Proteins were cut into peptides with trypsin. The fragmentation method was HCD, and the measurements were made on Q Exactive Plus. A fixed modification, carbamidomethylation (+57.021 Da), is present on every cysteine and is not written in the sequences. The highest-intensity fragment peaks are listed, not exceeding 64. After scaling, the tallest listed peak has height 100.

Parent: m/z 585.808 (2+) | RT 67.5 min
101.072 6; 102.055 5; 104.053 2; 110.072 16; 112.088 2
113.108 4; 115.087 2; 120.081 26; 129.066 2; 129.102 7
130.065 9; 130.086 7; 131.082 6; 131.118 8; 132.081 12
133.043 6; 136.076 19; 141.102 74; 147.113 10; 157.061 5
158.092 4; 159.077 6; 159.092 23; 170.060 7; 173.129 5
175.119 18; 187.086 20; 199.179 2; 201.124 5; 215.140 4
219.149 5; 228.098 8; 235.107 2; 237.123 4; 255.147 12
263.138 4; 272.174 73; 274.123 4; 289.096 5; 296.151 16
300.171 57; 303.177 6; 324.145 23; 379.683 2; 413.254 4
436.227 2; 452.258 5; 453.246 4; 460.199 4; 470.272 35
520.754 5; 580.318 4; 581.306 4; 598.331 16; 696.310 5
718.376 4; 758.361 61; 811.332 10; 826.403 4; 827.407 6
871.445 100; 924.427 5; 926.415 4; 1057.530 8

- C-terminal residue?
  Arginine, symbol R.

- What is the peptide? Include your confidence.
  LWLCQPTPR, near certain, 99%

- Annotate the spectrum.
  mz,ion
175.119,y1+
272.174,y2+
470.272,y4+
598.331,y5+
758.361,y6+
379.683,y6++
871.445,y7+
436.227,y7++
1057.530,y8+
300.171,b2+
413.254,b3+
158.092,y1-NH3+
255.147,y2-NH3+
452.258,y4-H2O+
453.246,y4-NH3+
580.318,y5-H2O+
581.306,y5-NH3+
520.754,y8-NH3++
274.123,LC internal
289.096,CQ internal
460.199,WLC internal
101.072,imm. Q
112.088,imm. R-NH3
133.043,imm. C(cam)
159.092,imm. W

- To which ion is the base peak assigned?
  m/z 871.445 is identified as y7+, representing the last 7 residues (LCQPTPR), charge 1+.

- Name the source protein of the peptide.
  Insulin growth factor-like family member 3 (IGFL3, Q6UXB1), residues 34 to 42.

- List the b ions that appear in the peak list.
  b2 and b3.

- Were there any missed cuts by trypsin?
  No missed sites.